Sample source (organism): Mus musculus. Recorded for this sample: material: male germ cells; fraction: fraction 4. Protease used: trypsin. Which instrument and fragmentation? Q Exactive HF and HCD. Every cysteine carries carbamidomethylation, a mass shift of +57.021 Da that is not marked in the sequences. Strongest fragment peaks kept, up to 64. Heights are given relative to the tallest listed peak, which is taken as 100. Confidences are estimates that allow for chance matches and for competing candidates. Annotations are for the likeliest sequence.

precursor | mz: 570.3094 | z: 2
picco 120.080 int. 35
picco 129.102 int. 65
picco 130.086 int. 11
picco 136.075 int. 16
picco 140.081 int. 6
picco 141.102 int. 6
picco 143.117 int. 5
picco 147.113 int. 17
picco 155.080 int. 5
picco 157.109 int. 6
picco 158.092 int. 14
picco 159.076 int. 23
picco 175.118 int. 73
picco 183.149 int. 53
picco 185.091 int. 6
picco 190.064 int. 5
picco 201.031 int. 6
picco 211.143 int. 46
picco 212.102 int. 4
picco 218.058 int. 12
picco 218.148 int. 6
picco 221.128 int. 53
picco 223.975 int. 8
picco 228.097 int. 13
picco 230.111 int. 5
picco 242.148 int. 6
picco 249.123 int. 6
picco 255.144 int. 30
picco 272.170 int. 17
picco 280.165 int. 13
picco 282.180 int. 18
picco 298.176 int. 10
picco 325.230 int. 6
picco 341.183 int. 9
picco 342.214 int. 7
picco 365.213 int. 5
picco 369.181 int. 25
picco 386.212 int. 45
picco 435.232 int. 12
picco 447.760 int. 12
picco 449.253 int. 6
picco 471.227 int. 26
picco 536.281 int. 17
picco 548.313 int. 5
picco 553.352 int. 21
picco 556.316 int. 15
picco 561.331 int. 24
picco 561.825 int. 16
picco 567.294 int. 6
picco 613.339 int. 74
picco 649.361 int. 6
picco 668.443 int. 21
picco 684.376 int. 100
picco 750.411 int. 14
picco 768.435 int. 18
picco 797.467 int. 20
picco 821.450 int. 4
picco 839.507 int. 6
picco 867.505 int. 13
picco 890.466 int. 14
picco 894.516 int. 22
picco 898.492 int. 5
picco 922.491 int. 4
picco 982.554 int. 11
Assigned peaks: {"684.376": "y8", "613.339": "y7", "175.118": "y1", "386.212": "y4", "159.076": "b2", "894.516": "y10", "797.467": "y9", "282.180": "PLA internal", "556.316": "y6", "890.466": "b11-H2O", "158.092": "y1-NH3", "280.165": "SPL-H2O internal", "228.097": "b3-H2O", "447.760": "y10^2", "298.176": "SPL internal", "157.109": "y1-H2O", "242.148": "LAG internal", "212.102": "PGG internal"}
Top hit: TGSPLAGGIPGGR
Conf.: 99%
PTMs: none
Molecular formula: C48H82N16O16
Theoretical neutral mass: 1138.6095 Da
Bonds covered: 8 of 12
Protein's organism: Mus musculus
Neutral mass: 1138.604 Da